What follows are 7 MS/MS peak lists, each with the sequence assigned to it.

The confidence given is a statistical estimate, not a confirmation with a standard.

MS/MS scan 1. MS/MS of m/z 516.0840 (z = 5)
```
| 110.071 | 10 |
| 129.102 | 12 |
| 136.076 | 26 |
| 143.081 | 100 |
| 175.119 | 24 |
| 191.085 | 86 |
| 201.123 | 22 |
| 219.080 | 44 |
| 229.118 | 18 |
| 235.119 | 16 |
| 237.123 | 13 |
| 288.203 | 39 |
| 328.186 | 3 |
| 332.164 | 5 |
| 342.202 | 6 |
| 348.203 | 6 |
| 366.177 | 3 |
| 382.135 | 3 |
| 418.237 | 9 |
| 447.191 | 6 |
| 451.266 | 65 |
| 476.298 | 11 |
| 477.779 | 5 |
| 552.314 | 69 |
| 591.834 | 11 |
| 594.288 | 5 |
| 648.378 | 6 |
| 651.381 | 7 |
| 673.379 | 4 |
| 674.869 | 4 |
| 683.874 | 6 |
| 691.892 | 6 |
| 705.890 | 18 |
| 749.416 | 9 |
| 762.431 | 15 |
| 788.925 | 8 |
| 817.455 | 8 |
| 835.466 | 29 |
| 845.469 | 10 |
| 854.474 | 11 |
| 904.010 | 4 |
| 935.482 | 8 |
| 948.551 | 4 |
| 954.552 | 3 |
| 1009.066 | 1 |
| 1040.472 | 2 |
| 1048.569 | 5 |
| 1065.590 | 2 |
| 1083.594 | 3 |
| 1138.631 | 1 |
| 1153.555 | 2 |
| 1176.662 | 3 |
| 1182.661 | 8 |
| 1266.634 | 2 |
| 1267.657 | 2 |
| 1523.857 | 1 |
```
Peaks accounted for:
  175.119 y1
  288.203 y2
  451.266 y3
  552.314 y4
  651.381 y5
  835.466 y7
  418.237 y7 2+
  948.551 y8
  1182.661 y10
  591.834 y10 2+
  1009.066 y17 2+
  219.080 b2
  332.164 b3
  447.191 b4
  1040.472 b9
  1153.555 b10
  1266.634 b11
  817.455 y7-H2O
  191.085 a2
  201.123 int(VT)
  229.118 int(LD)
  235.119 int(PH)
  328.186 int(DIV)
  342.202 int(LDI)
  348.203 int(PHL)
  366.177 int(VEH)
  382.135 int(EHD)
  476.298 int(LKPH)
  110.071 immonium H
  136.076 immonium Y
Rank 1: SMLDIVEHDLLKPHLPSVTYLR - 99%
PTMs: none
Cleavages seen: 15 of 21

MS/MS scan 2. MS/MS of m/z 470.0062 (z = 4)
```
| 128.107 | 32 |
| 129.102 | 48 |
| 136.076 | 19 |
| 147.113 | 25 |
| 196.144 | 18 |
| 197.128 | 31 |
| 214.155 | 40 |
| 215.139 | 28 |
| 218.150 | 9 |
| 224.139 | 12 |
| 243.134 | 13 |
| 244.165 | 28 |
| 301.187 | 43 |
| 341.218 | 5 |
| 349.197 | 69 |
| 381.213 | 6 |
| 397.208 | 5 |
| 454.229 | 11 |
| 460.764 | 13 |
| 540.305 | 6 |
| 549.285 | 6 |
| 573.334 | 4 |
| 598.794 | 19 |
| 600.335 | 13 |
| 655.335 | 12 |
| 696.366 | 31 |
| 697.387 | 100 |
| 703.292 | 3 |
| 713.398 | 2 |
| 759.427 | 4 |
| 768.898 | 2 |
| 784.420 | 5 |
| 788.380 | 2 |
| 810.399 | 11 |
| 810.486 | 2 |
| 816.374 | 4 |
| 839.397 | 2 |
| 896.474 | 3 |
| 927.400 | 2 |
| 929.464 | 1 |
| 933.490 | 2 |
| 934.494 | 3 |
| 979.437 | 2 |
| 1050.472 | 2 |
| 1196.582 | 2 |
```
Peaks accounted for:
  147.113 y1
  218.150 y2
  381.213 y3
  896.474 y7
  1196.582 y10
  598.794 y10 2+
  655.335 y11 2+
  768.898 y13 2+
  341.218 b3
  129.102 y1-H2O
  136.076 immonium Y
Rank 1: IVQNILGNEHQHLYAK - 90%
PTMs: none
Cleavages seen: 7 of 15

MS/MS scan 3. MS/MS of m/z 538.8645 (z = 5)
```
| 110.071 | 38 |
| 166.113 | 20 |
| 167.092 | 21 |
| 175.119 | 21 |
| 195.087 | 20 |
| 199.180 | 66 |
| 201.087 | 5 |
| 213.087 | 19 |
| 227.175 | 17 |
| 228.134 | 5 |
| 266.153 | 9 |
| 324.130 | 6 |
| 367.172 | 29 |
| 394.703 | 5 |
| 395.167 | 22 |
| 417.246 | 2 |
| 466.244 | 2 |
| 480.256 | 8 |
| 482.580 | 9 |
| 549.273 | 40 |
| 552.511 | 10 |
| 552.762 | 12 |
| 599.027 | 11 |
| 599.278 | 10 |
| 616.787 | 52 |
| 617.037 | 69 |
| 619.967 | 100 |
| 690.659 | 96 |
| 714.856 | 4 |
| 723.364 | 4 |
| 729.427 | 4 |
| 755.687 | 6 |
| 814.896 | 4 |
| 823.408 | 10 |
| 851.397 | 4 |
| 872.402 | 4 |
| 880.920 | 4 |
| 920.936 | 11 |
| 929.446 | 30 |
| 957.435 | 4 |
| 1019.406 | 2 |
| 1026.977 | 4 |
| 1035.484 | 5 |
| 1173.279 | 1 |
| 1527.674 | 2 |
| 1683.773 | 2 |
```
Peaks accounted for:
  175.119 y1
  166.113 y2 2+
  266.153 y4 2+
  394.703 y6 2+
  723.364 y11 2+
  482.580 y11 3+
  823.408 y13 2+
  549.273 y13 3+
  880.920 y14 2+
  929.446 y15 2+
  619.967 y15 3+
  1035.484 y17 2+
  690.659 y17 3+
  227.175 b2
  714.856 y11-NH3 2+
  814.896 y13-NH3 2+
  872.402 y14-NH3 2+
  920.936 y15-NH3 2+
  1026.977 y17-NH3 2+
  199.180 a2
  167.092 int(GH-CO)
  195.087 int(GH)
  201.087 int(AE)
  213.087 int(PD)
  324.130 int(EGH)
  395.167 int(AEGH)
  110.071 immonium H
Rank 1: LLAEGHPDPDAELQRMEQEAERR - 90%
PTMs: none
Cleavages seen: 10 of 22

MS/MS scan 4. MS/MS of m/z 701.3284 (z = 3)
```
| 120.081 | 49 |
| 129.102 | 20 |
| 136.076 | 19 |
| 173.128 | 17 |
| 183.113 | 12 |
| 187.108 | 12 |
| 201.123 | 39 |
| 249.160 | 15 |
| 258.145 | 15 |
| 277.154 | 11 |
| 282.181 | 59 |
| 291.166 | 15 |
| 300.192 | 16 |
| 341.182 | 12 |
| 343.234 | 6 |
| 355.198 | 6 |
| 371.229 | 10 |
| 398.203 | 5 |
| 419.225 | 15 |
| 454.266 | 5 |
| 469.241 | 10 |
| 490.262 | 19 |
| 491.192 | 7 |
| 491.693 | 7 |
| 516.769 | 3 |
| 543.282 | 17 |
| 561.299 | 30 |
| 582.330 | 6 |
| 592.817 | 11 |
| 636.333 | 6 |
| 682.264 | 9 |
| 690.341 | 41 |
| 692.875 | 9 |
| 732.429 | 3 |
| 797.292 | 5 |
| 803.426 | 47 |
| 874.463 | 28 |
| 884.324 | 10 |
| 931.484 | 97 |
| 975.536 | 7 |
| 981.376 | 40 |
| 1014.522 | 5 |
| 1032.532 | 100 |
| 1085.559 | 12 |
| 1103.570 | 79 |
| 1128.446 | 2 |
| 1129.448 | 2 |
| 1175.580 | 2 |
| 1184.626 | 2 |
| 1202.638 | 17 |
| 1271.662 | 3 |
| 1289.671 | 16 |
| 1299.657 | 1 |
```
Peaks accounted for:
  682.264 y5
  797.292 y6
  884.324 y7
  981.376 y8
  491.192 y8 2+
  1128.446 y9
  277.154 b2
  732.429 b6
  561.299 b9 2+
  249.160 a2
  120.081 immonium F
  136.076 immonium Y
  491.693 y8 2+ 13C
  1129.448 y9 13C
Rank 1: YLVKEVNQFPSDSEC[Carbamidomethyl]MR - 90%
PTMs: carbamidomethylation on C15
Cleavages seen: 7 of 16

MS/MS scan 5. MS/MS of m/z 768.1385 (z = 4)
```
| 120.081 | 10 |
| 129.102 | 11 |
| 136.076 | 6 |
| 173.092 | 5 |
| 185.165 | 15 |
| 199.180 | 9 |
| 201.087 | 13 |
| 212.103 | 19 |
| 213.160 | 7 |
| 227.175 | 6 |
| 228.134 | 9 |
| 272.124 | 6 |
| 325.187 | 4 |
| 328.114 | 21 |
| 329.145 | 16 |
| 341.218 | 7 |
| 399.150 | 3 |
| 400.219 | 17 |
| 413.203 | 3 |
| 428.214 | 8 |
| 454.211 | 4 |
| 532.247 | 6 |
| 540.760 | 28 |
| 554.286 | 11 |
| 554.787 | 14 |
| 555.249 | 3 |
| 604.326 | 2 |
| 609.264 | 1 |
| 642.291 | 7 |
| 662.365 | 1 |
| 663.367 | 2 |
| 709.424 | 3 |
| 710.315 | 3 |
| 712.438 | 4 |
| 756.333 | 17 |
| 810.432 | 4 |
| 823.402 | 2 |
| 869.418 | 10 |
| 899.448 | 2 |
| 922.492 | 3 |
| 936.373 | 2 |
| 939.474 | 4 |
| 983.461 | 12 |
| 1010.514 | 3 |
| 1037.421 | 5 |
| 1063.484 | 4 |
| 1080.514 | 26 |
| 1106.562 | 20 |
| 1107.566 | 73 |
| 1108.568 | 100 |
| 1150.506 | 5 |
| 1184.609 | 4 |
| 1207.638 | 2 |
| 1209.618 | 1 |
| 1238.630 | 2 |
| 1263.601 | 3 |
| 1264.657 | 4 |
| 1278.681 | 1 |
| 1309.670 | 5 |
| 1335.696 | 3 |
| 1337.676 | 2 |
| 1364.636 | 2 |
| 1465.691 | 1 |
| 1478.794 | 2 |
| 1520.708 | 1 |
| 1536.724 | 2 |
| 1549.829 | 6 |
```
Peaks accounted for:
  454.211 y3
  642.291 y5
  756.333 y6
  869.418 y7
  983.461 y8
  1080.514 y9
  540.760 y9 2+
  1520.708 y13
  213.160 b2
  341.218 b3
  1478.794 b13
  1549.829 b14
  129.102 y1-H2O
  1063.484 y9-NH3
  532.247 y9-NH3 2+
  709.424 b7-H2O
  185.165 a2
  325.187 int(IPN)
  328.114 int(PDD)
  399.150 int(APDD)
  400.219 int(VQAT)
  120.081 immonium F
  136.076 immonium Y
Rank 1: IVQATTLLTMDKYAPDDIPNINSTC[Carbamidomethyl]FK - 90%
PTMs: carbamidomethylation on C25
Cleavages seen: 10 of 26

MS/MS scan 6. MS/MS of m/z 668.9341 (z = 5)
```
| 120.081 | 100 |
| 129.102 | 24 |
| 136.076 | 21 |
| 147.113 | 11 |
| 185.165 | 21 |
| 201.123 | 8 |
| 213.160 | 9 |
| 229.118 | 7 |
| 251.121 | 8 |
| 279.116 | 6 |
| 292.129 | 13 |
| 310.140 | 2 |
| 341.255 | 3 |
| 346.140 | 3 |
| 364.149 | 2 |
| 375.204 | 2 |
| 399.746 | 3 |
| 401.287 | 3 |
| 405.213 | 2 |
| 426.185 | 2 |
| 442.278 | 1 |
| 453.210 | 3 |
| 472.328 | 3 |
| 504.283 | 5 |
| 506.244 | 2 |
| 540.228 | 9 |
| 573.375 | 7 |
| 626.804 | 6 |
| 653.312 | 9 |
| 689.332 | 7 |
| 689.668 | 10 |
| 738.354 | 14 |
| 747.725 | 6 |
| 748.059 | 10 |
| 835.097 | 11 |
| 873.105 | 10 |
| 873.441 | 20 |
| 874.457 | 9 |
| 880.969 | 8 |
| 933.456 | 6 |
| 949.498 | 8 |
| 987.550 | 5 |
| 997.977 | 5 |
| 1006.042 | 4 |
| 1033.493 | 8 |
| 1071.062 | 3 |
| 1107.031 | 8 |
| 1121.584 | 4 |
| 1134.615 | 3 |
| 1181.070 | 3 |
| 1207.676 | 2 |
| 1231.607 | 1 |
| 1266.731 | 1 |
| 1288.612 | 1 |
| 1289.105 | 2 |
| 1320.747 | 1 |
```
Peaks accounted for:
  147.113 y1
  880.969 y15 2+
  949.498 y16 2+
  1006.042 y17 2+
  747.725 y19 3+
  873.105 y23 3+
  279.116 b2
  426.185 b3
  540.228 b4
  653.312 b5
  129.102 y1-H2O
  251.121 a2
  375.204 int(FNI)
  506.244 int(MFNI)
  120.081 immonium F
  748.059 y19 3+ 13C
  873.441 y23 3+ 13C
Rank 1: FMFNIADGGFTELHSLWQNEERAATVTKK - 90%
PTMs: none
Cleavages seen: 10 of 28

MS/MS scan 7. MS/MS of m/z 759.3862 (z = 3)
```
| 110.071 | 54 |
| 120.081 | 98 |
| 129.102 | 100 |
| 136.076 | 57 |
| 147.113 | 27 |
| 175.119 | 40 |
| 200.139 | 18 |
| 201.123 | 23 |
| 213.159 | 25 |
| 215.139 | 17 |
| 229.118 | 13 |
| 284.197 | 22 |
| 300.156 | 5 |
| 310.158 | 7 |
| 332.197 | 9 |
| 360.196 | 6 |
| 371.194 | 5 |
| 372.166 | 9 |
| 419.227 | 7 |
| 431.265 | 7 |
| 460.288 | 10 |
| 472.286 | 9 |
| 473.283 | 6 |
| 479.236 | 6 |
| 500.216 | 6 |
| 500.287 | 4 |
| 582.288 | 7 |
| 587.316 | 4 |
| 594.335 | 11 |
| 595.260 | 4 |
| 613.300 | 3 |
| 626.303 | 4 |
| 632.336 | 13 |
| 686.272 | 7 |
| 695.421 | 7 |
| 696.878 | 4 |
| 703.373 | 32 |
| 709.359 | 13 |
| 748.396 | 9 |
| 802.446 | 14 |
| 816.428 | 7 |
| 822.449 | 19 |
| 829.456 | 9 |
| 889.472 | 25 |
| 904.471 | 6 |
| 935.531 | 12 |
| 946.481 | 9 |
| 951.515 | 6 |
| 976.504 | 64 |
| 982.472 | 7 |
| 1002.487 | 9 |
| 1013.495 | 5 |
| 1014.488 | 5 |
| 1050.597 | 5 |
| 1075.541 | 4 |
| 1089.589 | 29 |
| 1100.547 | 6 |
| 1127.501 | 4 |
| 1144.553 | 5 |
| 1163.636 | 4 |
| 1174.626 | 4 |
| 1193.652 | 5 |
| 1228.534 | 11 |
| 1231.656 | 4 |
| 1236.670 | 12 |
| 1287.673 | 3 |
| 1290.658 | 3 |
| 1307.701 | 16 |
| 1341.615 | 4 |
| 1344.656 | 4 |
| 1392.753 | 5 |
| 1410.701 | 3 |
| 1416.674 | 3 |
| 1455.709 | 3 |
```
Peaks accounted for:
  175.119 y1
  594.335 y5
  709.359 y6
  822.449 y7
  935.531 y8
  1163.636 y10
  1013.495 y17 2+
  479.236 b4
  626.303 b5
  982.472 b8
  1228.534 b10
  1341.615 b11
  110.071 immonium H
  120.081 immonium F
Rank 1: HINNFQLDMDLILDSGKFR - 99%
PTMs: none
Cleavages seen: 11 of 18

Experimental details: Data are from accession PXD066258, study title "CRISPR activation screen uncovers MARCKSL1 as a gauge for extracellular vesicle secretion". The sample was taken from Homo sapiens. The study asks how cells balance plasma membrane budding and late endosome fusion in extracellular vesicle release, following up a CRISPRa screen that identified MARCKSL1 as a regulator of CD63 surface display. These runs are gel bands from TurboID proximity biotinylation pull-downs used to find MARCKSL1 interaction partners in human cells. Protease for the digest: trypsin. Method used for fragmentation: HCD.